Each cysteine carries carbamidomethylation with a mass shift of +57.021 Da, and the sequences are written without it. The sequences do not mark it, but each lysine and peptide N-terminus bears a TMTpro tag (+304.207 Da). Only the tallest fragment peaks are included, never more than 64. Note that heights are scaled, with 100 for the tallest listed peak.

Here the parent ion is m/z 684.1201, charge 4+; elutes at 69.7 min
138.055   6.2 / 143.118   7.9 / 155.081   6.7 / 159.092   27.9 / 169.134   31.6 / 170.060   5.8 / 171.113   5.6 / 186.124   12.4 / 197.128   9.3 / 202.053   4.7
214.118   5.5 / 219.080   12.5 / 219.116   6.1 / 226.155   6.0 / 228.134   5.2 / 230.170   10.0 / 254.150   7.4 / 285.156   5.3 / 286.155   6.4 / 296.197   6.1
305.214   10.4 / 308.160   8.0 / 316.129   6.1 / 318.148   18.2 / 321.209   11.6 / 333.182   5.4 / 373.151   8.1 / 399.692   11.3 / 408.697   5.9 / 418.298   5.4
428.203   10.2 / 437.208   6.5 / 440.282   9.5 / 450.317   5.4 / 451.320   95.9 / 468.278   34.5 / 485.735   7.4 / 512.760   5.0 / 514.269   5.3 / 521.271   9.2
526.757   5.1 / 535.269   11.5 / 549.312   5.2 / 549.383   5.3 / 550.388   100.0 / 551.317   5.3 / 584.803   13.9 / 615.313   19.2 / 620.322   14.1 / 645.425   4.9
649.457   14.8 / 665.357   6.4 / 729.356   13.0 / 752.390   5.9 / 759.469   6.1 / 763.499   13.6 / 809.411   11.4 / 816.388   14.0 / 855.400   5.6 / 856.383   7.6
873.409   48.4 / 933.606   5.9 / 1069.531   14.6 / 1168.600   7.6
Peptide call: YM[Oxidation]NSGPVVAM[Oxidation]VWEGLNVVK
Confidence: very high, 99%
Formula: C111[13C]14H199N25[15N]4O34S2; Calculated mass: 2732.4527 Da; Precursor mass error: -0.5 ppm; Bonds covered: 12 of 18; Observed mass: 2732.451 Da; Residues the ladder does not order: P6-V7, A9-E13, G14-L15
Fragment ions: 143.118 internal VA-CO, 155.081 internal GP, 159.092 imm. W, 169.134 internal PV-CO, 171.113 internal VA, 186.124 internal NV-CO, 197.128 internal PV, 214.118 internal NV, 219.080 internal AM[Oxidation], 228.134 internal LN, 254.150 internal GPV, 285.156 internal GLN, 286.155 internal VW, 296.197 internal PVV, 305.214 tag ion, 316.129 internal WE, 318.148 internal VAM[Oxidation], 373.151 internal WEG, 440.282 a1, 451.320 y1, 468.278 b1, 514.269 internal PVVAM[Oxidation], 550.388 y2, 551.317 b2-CH4SO, 615.313 b2, 649.457 y3, 665.357 b3-CH4SO, 729.356 b3, 752.390 b4-CH4SO, 763.499 y4, 809.411 b5-CH4SO, 816.388 b4, 855.400 b5-H2O, 856.383 b5-NH3, 873.409 b5, 933.606 y6, 1069.531 b7, 1168.600 b8

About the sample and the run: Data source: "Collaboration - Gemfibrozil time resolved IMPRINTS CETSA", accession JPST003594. Source species: Homo sapiens. Proteins were subjected to digestion with trypsin. Fragmentation: HCD; instrument: Q Exactive.